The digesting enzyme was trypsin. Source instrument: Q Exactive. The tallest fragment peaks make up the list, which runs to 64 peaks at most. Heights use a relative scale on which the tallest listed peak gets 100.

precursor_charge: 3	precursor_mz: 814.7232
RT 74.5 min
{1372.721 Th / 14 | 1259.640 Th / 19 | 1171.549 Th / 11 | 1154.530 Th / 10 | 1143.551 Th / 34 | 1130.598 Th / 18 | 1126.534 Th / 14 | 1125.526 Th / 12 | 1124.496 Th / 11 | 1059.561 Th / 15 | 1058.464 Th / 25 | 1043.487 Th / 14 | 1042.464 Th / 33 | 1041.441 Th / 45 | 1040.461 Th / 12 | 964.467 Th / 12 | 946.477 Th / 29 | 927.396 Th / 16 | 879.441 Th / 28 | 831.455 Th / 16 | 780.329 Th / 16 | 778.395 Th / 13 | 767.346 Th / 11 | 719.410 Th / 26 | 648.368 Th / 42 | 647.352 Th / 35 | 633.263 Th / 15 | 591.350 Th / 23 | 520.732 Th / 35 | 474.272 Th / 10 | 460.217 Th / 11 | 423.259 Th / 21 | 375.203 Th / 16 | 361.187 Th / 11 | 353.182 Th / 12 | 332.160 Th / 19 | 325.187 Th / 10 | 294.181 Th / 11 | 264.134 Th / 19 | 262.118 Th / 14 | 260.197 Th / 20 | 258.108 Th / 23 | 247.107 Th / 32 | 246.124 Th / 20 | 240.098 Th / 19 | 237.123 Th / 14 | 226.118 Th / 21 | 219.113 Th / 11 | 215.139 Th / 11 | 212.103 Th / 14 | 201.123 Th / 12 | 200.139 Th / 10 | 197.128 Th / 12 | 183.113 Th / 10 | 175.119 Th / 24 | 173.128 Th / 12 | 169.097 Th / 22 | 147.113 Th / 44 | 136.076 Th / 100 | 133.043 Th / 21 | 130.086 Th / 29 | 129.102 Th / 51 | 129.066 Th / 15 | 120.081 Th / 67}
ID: QYSDRFFNIQTYC(cam)AGPAYLK, probability 0.99
Mods: carbamidomethylation on C13
Elemental formula: C112H160N28O32S
Calculated mass: 2441.1474 Da
Matched intensity: 62%
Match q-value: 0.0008
Stretches of unproven order: Q1-N8, T11-Y12, P16-A17
Fragment ions: {"immonium F": 120.081, "internal-AG": 129.066, "y1-H2O": 129.102, "y1-NH3": 130.086, "immonium C(cam)": 133.043, "immonium Y": 136.076, "y1": 147.113, "internal-PA": 169.097, "internal-AGP": 226.118, "y2": 260.197, "internal-FN": 262.118, "a2": 264.134, "internal-PAY": 332.160, "internal-FNI": 375.203, "y3": 423.259, "b8-H2O++": 520.732, "y5": 591.350, "b5-NH3": 633.263, "y6": 648.368, "y7": 719.410, "b6-NH3": 780.329, "y8": 879.441, "b7-NH3": 927.396, "b8-H2O": 1040.461, "b8-NH3": 1041.441, "b8": 1058.464, "y10-H2O": 1125.526, "y10-NH3": 1126.534, "y10": 1143.551, "b9-NH3": 1154.530, "b9": 1171.549}